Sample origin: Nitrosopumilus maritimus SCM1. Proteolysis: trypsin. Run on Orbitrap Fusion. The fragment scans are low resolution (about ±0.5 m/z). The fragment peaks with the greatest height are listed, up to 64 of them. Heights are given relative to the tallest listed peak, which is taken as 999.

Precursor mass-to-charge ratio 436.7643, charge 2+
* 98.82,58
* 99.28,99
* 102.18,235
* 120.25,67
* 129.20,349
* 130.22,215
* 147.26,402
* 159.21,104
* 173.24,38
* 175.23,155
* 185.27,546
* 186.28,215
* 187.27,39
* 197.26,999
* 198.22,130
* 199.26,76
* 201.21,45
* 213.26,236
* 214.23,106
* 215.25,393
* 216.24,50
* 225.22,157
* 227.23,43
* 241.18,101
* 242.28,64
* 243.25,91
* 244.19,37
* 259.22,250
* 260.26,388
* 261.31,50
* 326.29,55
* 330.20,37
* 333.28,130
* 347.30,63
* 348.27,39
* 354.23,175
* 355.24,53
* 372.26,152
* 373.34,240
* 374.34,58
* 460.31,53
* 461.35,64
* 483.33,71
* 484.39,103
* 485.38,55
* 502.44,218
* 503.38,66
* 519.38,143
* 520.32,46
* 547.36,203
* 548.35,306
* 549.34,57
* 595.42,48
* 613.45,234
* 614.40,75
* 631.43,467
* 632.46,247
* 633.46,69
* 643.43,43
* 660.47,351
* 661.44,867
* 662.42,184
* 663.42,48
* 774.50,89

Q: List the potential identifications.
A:
1. QIEKNLK | 0.98

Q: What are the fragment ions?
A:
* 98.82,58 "?"
* 99.28,99 "?"
* 102.18,235 "?"
* 120.25,67 "?"
* 129.20,349 "y1-H2O+"
* 130.22,215 "?"
* 147.26,402 "y1+"
* 159.21,104 "?"
* 173.24,38 "?"
* 175.23,155 "?"
* 185.27,546 "?"
* 186.28,215 "?"
* 187.27,39 "?"
* 197.26,999 "?"
* 198.22,130 "?"
* 199.26,76 "?"
* 201.21,45 "?"
* 213.26,236 "?"
* 214.23,106 "?"
* 215.25,393 "?"
* 216.24,50 "?"
* 225.22,157 "b2-NH3+"
* 227.23,43 "?"
* 241.18,101 "?"
* 242.28,64 "?"
* 243.25,91 "y2-NH3+"
* 244.19,37 "?"
* 259.22,250 "?"
* 260.26,388 "y2+"
* 261.31,50 "?"
* 326.29,55 "?"
* 330.20,37 "?"
* 333.28,130 "?"
* 347.30,63 "?"
* 348.27,39 "?"
* 354.23,175 "b3-NH3+"
* 355.24,53 "b3-NH3+ isotope"
* 372.26,152 "?"
* 373.34,240 "?"
* 374.34,58 "y3+"
* 460.31,53 "?"
* 461.35,64 "?"
* 483.33,71 "?"
* 484.39,103 "y4-H2O+"
* 485.38,55 "?"
* 502.44,218 "y4+"
* 503.38,66 "y4+ isotope"
* 519.38,143 "?"
* 520.32,46 "?"
* 547.36,203 "?"
* 548.35,306 "?"
* 549.34,57 "?"
* 595.42,48 "b5-H2O+"
* 613.45,234 "b5+"
* 614.40,75 "?"
* 631.43,467 "y5+"
* 632.46,247 "y5+ isotope"
* 633.46,69 "?"
* 643.43,43 "?"
* 660.47,351 "?"
* 661.44,867 "?"
* 662.42,184 "?"
* 663.42,48 "?"
* 774.50,89 "?"